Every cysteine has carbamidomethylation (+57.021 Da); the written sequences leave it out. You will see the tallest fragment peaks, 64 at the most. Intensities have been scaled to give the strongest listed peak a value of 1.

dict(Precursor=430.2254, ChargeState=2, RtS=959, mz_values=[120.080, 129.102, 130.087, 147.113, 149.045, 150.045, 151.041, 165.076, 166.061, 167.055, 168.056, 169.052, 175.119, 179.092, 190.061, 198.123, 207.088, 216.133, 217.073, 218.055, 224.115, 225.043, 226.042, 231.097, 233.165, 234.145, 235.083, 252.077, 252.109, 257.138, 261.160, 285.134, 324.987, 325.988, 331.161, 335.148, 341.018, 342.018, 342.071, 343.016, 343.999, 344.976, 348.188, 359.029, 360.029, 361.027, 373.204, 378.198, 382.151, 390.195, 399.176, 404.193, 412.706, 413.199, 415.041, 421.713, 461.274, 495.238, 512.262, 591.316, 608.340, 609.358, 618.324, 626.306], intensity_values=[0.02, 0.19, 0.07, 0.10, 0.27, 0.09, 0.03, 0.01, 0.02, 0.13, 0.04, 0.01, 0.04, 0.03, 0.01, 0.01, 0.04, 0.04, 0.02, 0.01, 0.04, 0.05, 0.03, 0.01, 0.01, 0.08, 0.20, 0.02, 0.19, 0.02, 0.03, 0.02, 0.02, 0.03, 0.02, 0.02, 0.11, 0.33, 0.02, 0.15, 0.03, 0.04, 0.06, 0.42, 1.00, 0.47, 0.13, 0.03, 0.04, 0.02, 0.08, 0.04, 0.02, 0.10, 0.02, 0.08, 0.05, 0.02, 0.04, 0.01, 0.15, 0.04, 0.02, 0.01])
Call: NHFLNSK (0.99)
Modified residues: none
Elemental formula: C38H58N12O11
Calculated monoisotopic mass: 858.4348 Da
Precursor error: +1.7 ppm
Share of listed intensity explained: 30%
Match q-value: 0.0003
Observed mass: 858.436 Da
Stretches of unproven order: none
What each peak is: y1 147.113, y2 234.145, y3 348.188, y4 461.274, y5 608.340, y6 2+ 373.204, b2 252.109, b3 399.176, b4 512.262, b5 626.306, y1-H2O 129.102, y1-NH3 130.087, y2-H2O 216.133, y3-NH3 331.161, y5-NH3 591.316, b2-NH3 235.083, b3-NH3 382.151, b4-NH3 495.238, a2 224.115, precursor-NH3 2+ 421.713, imm. F 120.080

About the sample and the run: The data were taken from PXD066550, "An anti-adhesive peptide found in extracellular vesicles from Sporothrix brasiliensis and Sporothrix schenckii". The sample material stems from Sporothrix sp. Cleaved with trypsin. The mass spectrometer used was Orbitrap Exploris 480, with HCD as the fragmentation method.